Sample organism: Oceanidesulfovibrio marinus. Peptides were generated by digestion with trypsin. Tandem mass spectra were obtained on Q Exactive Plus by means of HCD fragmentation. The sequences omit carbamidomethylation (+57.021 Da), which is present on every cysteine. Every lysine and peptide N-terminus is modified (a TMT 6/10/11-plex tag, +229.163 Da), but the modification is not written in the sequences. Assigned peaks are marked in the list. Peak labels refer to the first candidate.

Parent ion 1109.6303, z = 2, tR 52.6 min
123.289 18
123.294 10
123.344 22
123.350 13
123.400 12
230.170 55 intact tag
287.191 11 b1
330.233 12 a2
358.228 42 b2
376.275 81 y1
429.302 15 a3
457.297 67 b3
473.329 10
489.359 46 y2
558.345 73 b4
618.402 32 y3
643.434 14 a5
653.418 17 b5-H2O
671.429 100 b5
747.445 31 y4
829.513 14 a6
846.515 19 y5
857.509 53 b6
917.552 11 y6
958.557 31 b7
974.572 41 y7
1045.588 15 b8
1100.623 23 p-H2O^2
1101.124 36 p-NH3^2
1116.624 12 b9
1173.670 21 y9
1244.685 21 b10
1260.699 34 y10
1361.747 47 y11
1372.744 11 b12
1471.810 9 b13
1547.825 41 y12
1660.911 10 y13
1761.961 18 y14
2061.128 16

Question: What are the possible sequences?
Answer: GAVTLWTSAQGAVEELK (prob. 0.99)

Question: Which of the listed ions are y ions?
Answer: y1, y2, y3, y4, y5, y6, y7, y9, y10, y11, y12, y13 and y14.